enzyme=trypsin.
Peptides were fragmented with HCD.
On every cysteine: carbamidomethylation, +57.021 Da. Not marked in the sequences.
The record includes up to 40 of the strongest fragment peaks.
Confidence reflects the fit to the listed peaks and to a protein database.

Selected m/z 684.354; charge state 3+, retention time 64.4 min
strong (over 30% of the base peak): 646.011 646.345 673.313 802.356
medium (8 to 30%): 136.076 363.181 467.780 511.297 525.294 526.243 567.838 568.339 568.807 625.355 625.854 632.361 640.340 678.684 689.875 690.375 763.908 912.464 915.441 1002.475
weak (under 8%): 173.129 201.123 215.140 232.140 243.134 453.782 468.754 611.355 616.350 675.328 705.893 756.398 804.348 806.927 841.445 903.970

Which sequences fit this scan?
DPKRIYYLSLEFYMGR
Posterior probability: 0.99

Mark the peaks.
* 136.076 = immonium Y
* 173.129 = internal LS-CO
* 201.123 = internal LS
* 215.140 = internal LE-CO
* 232.140 = y(2)
* 243.134 = internal LE
* 363.181 = y(3)
* 468.754 = b(7) 2+
* 525.294 = b(8) 2+
* 526.243 = y(4)
* 568.807 = b(9) 2+
* 616.350 = b(10)-H2O 2+
* 625.355 = b(10) 2+
* 625.854 = b(10) 2+ 13C
* 646.011 = y(15) 3+
* 673.313 = y(5)
* 678.684 = prec-NH3 3+
* 689.875 = b(11) 2+
* 690.375 = b(11) 2+ 13C
* 756.398 = b(6)-NH3
* 802.356 = y(6)
* 915.441 = y(7)
* 1002.475 = y(8)